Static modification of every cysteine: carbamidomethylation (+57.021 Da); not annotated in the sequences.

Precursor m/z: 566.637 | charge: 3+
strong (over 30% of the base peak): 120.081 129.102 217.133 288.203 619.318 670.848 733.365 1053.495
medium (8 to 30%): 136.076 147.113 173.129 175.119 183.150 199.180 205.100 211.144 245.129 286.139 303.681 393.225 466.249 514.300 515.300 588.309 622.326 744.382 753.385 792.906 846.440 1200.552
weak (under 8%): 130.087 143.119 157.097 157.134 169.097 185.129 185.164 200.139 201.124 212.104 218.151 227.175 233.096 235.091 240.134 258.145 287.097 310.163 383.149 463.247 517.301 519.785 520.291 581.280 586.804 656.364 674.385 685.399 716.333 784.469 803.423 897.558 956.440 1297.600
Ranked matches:
- IPFPALAERDNADIR (secure, 99%)
PTMs: none
Molecular formula: C75H120N22O23
Calculated monoisotopic mass: 1696.8897 Da
Explained intensity: 35%
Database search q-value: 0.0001
Protein match: Pyruvate kinase (pyk, A0AAX1K3G1)
Taxon: Streptococcus mutans
Order taken from the database: L6-D10, N11-D13
Fragment matches: 175.12 y1+, 288.20 y2+, 588.31 y5+, 586.80 y10++, 622.33 y11++, 670.85 y12++, 744.38 y13++, 792.91 y14++, 211.14 b2+, 753.39 b14-H2O++, 183.15 a2+, 120.08 imm(F)

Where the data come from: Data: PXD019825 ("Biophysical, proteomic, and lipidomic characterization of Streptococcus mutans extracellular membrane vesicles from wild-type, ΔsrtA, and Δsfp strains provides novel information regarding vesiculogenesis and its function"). The sample originates from Streptococcus mutans serotype C. Sample conditions: material: cytoplasmic membrane; medium: Terleckyj defined medium; genotype: wild type. Cleavage enzyme: trypsin. The spectra were recorded on Q Exactive HF.